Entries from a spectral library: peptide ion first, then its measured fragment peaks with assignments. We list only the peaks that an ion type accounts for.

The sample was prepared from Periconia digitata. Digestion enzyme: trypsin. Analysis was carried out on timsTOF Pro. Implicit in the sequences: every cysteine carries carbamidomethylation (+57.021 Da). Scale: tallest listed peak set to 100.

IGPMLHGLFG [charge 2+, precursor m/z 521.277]
<pre>
1) 436.226 21.2 (y8^2)
2) 479.238 5.1 (internal PMLH)
3) 512.270 2.1 (p-H2O^2)
4) 530.266 20.8 (y5)
5) 536.262 19.2 (internal PMLHG)
6) 621.352 12.5 (a6)
7) 643.348 14.9 (y6)
8) 649.344 47.2 (b6)
9) 678.367 15.3 (a7)
10) 688.350 3.5 (b7-H2O)
11) 706.364 36.9 (b7)
12) 774.391 14.3 (y7)
13) 819.448 22.3 (b8)
14) 871.443 34.6 (y8)
15) 928.465 100.0 (y9)
</pre>
Estimated confidence: firm, 99%

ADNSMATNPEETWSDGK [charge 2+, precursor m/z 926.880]
<pre>
1) 406.189 2.8 (y4)
2) 519.184 3.1 (b5)
3) 572.218 1.5 (b6-H2O)
4) 590.221 4.4 (b6)
5) 592.267 1.9 (y5)
6) 673.255 4.6 (b7-H2O)
7) 691.262 1.9 (b7)
8) 693.318 5.4 (y6)
9) 787.294 7.3 (b8-H2O)
10) 805.308 8.7 (b8)
11) 822.359 1.6 (y7)
12) 1048.450 17.4 (y9)
13) 1160.440 2.1 (b11)
14) 1162.494 6.2 (y10)
15) 1263.545 6.7 (y11)
16) 1334.566 5.3 (y12)
17) 1852.746 100.0 (p)
</pre>
Estimated confidence: firm, 99%

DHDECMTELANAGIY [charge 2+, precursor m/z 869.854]
<pre>
1) 253.093 1.7 (b2)
2) 295.163 2.9 (y2)
3) 352.187 2.1 (y3)
4) 356.190 4.3 (internal NAGI)
5) 423.219 2.2 (y4)
6) 509.664 1.8 (b8^2)
7) 537.259 8.5 (y5)
8) 601.719 12.5 (b10^2)
9) 608.297 6.8 (y6)
10) 721.381 2.8 (y7)
11) 788.229 8.9 (b6)
12) 861.333 7.1 (p-NH3^2)
13) 889.285 4.4 (b7)
14) 1000.300 1.5 (b8-H2O)
15) 1018.322 16.5 (b8)
16) 1131.404 29.8 (b9)
17) 1202.444 25.8 (b10)
18) 1288.492 4.3 (a11)
19) 1316.489 26.0 (b11)
20) 1370.483 4.2 (b12-NH3)
21) 1387.520 63.1 (b12)
22) 1427.520 28.0 (b13-NH3)
23) 1444.535 100.0 (b13)
24) 1529.624 8.1 (a14)
25) 1539.611 12.8 (b14-H2O)
26) 1557.617 36.0 (b14)
</pre>
Estimated confidence: firm, 99%

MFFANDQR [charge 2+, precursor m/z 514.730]
<pre>
1) 251.117 8.3 (a2)
2) 279.113 3.4 (b2)
3) 303.173 6.2 (y2)
4) 418.201 1.2 (y3)
5) 426.180 1.8 (b3)
6) 532.241 13.5 (y4)
7) 586.253 3.3 (y5-NH3)
8) 603.280 39.5 (y5)
9) 733.321 5.9 (y6-NH3)
10) 750.347 100.0 (y6)
11) 880.382 1.9 (y7-NH3)
12) 897.415 34.7 (y7)
</pre>
Estimated confidence: firm, 99%